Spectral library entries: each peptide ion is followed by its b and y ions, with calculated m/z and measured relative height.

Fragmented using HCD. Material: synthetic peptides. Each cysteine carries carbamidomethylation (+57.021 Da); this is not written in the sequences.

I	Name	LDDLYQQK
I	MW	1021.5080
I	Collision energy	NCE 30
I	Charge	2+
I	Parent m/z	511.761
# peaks
• 147.113:330 = y1
• 229.118:450 = b2
• 275.171:230 = y2
• 344.145:669 = b3
• 403.230:170 = y3
• 566.293:689 = y4
• 679.377:310 = y5
• 794.404:939 = y6
• 909.431:999 = y7
$$$$

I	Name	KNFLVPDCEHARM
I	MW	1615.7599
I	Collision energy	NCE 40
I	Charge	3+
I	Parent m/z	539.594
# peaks
• 150.058:51 = y1
• 243.145:114 = b2
• 257.631:101 = y4(2+)
• 306.159:101 = y2
• 377.197:303 = y3
• 390.214:51 = b3
• 402.168:63 = y6(2+)
• 459.681:89 = y7(2+)
• 503.298:114 = b4
• 508.208:607 = y8(2+)
• 514.255:405 = y4
• 557.742:76 = y9(2+)
• 602.366:76 = b5
• 643.298:190 = y5
• 803.329:493 = y6
• 918.356:265 = y7
• 1015.408:999 = y8
• 1114.477:89 = y9
• 1227.561:51 = y10
$$$$

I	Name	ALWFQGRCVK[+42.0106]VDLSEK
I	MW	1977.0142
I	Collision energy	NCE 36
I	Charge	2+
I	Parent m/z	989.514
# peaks
• 147.113:539 = y1
• 185.128:60 = b2
• 276.155:290 = y2
• 363.187:629 = y3
• 371.208:240 = b3
• 476.271:380 = y4
• 591.298:230 = y5
• 690.367:80 = y6
• 859.457:90 = b7
• 1118.556:180 = b9
• 1288.662:290 = b10
• 1332.694:190 = y11
• 1460.753:80 = y12
• 1502.757:999 = b12
$$$$

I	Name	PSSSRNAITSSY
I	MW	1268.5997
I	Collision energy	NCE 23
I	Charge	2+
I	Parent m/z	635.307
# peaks
• 182.081:290 = y1
• 185.092:100 = b2
• 269.113:589 = y2
• 350.672:60 = b7(2+)
• 356.145:270 = y3
• 407.214:120 = b8(2+)
• 457.193:390 = y4
• 457.738:350 = b9(2+)
• 501.254:370 = b10(2+)
• 515.257:30 = b5
• 544.770:509 = b11(2+)
• 570.277:70 = y5
• 629.300:40 = b6
• 700.337:170 = b7
• 813.421:999 = b8
• 914.469:559 = b9
• 998.490:30 = y9
• 1001.501:360 = b10
• 1085.522:180 = y10
• 1088.533:180 = b11
• 1172.554:170 = y11
$$$$

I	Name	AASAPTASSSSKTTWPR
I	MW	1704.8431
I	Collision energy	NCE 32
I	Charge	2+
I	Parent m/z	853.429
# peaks
• 143.081:20 = b2
• 230.114:110 = b3
• 272.172:90 = y2
• 301.151:40 = b4
• 458.251:30 = y3
• 654.831:30 = y12(2+)
• 660.346:40 = y5
• 703.357:999 = y13(2+)
• 738.876:230 = y14(2+)
• 782.392:130 = y15(2+)
• 875.473:30 = y7
• 962.505:30 = y8
• 1049.537:120 = y9
• 1136.569:210 = y10
• 1207.607:90 = y11
• 1308.654:40 = y12
• 1405.707:320 = y13
$$$$

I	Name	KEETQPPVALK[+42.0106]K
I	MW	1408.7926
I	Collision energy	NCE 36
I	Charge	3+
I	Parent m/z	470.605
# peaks
• 147.113:120 = y1
• 258.145:110 = b2
• 308.650:70 = b5(2+)
• 317.218:999 = y2
• 349.234:410 = y6(2+)
• 357.177:30 = b6(2+)
• 387.187:130 = b3
• 397.760:569 = y7(2+)
• 430.302:380 = y3
• 488.235:210 = b4
• 501.340:949 = y4
• 600.408:460 = y5
• 616.294:729 = b5
• 697.461:959 = y6
• 713.346:70 = b6
• 794.513:300 = y7
$$$$

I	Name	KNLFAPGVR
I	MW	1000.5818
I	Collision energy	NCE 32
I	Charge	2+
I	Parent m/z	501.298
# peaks
• 175.119:120 = y1
• 243.145:110 = b2
• 331.209:20 = y3
• 356.229:90 = b3
• 428.262:450 = y4
• 499.299:519 = y5
• 503.298:40 = b4
• 574.335:40 = b5
• 646.367:889 = y6
• 728.409:10 = b7
• 759.451:749 = y7
• 827.477:10 = b8
• 873.494:999 = y8
$$$$

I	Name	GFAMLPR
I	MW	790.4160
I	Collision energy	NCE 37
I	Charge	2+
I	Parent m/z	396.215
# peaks
• 175.119:479 = y1
• 205.097:510 = b2
• 272.172:531 = y2
• 276.134:114 = b3
• 385.256:385 = y3
• 516.296:572 = y4
• 587.333:999 = y5
$$$$

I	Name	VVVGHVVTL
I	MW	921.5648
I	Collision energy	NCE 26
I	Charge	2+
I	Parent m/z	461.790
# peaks
• 132.102:310 = y1
• 199.144:639 = b2
• 233.150:539 = y2
• 296.184:60 = b6(2+)
• 298.213:20 = b3
• 332.218:20 = y3
• 345.719:30 = b7(2+)
• 362.721:40 = y7(2+)
• 396.242:50 = b8(2+)
• 412.255:30 = y8(2+)
• 492.293:629 = b5
• 568.345:50 = y5
• 591.361:350 = b6
• 625.367:150 = y6
• 690.430:509 = b7
• 724.435:999 = y7
• 791.477:250 = b8
• 823.504:170 = y8
$$$$

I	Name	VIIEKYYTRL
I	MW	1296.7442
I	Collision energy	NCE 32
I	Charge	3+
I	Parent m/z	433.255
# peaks
• 213.160:110 = b2
• 389.251:90 = y3
• 422.240:240 = y6(2+)
• 486.761:110 = y7(2+)
• 543.303:250 = y8(2+)
• 552.314:519 = y4
• 599.845:70 = y9(2+)
• 715.377:999 = y5
• 843.472:500 = y6
• 972.515:420 = y7
$$$$

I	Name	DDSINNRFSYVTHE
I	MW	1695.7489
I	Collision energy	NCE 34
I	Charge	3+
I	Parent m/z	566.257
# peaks
• 148.060:230 = y1
• 231.061:719 = b2
• 285.119:999 = y2
• 318.093:270 = b3
• 386.167:480 = y3
• 485.235:150 = y4
• 519.754:40 = y8(2+)
• 576.775:140 = y9(2+)
• 633.797:759 = y10(2+)
• 648.299:100 = y5
• 690.339:260 = y11(2+)
• 733.855:430 = y12(2+)
• 735.331:90 = y6
• 791.368:40 = y13(2+)
• 815.364:20 = b7
• 1049.465:20 = b9
$$$$

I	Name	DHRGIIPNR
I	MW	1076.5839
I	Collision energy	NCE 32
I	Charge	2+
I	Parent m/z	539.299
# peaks
• 175.119:30 = y1
• 253.093:10 = b2
• 386.215:20 = y3
• 413.256:20 = y7(2+)
• 481.786:999 = y8(2+)
• 669.404:40 = y6
• 692.384:20 = b6
• 903.480:10 = b8
$$$$